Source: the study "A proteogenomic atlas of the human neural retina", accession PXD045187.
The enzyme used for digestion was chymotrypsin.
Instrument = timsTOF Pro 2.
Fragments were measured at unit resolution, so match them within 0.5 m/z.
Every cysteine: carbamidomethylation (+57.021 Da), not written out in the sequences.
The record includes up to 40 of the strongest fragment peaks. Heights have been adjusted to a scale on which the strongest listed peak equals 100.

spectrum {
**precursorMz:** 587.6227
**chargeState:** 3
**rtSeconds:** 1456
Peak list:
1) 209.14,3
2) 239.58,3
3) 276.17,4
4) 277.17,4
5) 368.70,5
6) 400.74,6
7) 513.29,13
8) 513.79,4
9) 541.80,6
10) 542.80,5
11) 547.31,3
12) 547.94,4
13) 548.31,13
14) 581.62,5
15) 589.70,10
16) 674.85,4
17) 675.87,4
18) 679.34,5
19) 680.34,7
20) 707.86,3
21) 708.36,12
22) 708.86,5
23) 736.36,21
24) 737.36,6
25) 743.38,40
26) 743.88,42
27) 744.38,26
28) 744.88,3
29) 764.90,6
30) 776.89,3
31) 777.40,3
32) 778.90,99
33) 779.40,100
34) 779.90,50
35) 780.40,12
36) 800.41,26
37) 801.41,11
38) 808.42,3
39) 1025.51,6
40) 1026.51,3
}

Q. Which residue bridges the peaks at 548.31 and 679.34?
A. The spacing of 131.03 matches methionine (M), whose residue mass is 131.04.

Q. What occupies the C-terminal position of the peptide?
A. The residue is tryptophan (W).

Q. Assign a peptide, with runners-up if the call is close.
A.
#1 HAPLEMGPQPRAEAAW | firm, 99%

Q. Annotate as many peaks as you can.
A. b15^2 = 778.90; b14^2 = 743.38; y7 = 800.41; b7 = 736.36; b5 = 548.31; y9^2 = 513.29; y7 isotope = 801.41; b7 isotope = 737.36; y10^2 = 541.80; y9 = 1025.51; y7^2 = 400.74; b6 = 679.34; b7^2 = 368.70; y2 = 276.17; b13^2 = 707.86; y14^2 = 776.89; y9 isotope = 1026.51; b2 = 209.14; y5 = 547.31

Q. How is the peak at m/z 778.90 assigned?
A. The peak at m/z 778.90 comes from b15^2, that is, the first 15 residues (HAPLEMGPQPRAEAA), charge 2+.

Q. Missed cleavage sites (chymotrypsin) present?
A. 1, on the C-terminal side of L4.

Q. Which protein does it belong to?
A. S-arrestin (SAG, P10523), residues 183 to 198.

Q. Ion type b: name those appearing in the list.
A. b2, b5, b6, b7, b13, b14 and b15.